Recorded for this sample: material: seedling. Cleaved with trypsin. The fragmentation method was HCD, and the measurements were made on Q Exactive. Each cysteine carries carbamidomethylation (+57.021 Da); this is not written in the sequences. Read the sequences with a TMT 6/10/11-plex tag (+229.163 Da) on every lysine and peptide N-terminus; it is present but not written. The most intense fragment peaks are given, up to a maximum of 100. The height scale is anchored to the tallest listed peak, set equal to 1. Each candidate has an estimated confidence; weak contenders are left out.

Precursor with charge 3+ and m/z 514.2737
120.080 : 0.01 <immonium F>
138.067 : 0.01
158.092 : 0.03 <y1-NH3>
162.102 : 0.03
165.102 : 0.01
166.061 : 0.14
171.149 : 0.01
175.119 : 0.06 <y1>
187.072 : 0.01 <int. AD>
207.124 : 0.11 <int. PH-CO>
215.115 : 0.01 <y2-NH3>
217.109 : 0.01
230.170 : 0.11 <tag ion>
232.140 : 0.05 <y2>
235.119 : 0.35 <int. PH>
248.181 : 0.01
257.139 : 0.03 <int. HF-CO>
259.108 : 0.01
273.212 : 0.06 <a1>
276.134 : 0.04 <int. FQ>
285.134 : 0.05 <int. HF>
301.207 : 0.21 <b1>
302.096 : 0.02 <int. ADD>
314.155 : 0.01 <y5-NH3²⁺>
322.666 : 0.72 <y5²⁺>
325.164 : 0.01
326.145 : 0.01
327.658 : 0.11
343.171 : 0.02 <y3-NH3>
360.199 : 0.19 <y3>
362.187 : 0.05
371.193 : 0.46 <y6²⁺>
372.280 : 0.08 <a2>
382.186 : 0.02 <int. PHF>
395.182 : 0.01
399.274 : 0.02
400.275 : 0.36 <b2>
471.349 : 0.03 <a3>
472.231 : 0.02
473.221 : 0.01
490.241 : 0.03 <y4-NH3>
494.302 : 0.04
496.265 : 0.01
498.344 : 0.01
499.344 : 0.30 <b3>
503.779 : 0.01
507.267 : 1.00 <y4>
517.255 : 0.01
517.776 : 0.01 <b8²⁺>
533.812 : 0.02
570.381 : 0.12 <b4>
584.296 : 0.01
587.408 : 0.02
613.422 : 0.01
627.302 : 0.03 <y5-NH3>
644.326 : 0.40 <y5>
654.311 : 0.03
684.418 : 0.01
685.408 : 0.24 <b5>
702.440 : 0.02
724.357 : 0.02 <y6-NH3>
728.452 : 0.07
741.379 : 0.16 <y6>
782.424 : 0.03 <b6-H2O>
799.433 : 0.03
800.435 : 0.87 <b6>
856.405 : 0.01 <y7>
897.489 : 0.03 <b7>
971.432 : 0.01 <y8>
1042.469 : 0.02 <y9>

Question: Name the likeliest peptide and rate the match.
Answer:
#1 AVVADDPHFQGR (0.99)

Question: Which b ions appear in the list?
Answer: b1, b2, b3, b4, b5, b6, b7 and b8.

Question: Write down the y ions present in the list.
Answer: y1, y2, y3, y4, y5, y6, y7, y8 and y9.

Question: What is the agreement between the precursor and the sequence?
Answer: Theory gives m/z 514.2738; the error is then -0.3 ppm.

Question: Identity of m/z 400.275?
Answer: For m/z 400.275, the assignment is b2: the first 2 residues (AV), charge 1+.